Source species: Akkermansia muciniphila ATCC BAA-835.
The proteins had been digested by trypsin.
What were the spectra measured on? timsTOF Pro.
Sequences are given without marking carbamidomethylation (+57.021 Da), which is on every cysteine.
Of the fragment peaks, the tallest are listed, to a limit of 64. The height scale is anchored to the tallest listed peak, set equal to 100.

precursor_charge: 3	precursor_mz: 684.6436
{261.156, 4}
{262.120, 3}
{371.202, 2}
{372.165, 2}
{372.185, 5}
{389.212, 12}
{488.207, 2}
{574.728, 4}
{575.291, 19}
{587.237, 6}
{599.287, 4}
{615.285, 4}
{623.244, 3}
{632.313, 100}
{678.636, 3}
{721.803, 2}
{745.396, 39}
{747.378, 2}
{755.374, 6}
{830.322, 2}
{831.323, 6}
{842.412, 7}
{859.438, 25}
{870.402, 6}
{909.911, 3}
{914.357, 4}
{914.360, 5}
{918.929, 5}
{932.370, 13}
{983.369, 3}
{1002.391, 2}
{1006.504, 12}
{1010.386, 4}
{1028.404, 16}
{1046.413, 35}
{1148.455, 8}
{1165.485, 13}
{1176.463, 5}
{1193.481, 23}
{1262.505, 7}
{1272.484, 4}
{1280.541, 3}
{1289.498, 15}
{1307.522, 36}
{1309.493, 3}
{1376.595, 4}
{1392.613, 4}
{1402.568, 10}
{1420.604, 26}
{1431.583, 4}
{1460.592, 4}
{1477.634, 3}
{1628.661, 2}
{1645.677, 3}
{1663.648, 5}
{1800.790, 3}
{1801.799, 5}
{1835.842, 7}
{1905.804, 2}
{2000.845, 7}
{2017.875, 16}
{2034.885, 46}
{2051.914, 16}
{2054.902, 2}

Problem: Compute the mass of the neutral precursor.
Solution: Take the m/z, subtract 1.00728, multiply what remains by 3, and you get 2050.909 Da.

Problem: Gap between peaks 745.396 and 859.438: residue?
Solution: The step is 114.042; asparagine (N) has residue mass 114.043 and matches it.

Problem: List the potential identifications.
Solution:
  DTSFHNETNFNLGWQNK [99%]

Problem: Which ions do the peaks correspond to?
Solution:
* 261.16 = y2
* 389.21 = y3
* 575.29 = y4
* 632.31 = y5
* 745.40 = y6
* 859.44 = y7
* 1006.50 = y8
* 1835.84 = y15
* 831.32 = b7
* 932.37 = b8
* 1046.41 = b9
* 1193.48 = b10
* 1307.52 = b11
* 1420.60 = b12
* 1477.63 = b13
* 1905.80 = b16
* 371.20 = y3-18
* 372.19 = y3-17
* 615.29 = y5-17
* 842.41 = y7-17
* 909.91 = y15-17^2+
* 914.36 = b8-18
* 1028.40 = b9-18
* 1176.46 = b10-17
* 1460.59 = b13-17
* 1165.49 = a10
* 1392.61 = a12
* 678.64 = p-18^3+
* 2051.91 = p
* 262.12 = internal-NF
* 372.17 = internal-SFH

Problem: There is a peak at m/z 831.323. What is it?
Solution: For m/z 831.323, the assignment is b7: the first 7 residues (DTSFHNE), charge 1+.

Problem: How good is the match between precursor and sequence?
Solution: The calculated value is m/z 684.6450, and the resulting error is -2.1 ppm.

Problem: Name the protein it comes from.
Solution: Uncharacterized protein (Amuc_0435, B2UNG1), residues 110 to 126.

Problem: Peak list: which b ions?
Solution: b7, b8, b9, b10, b11, b12, b13 and b16.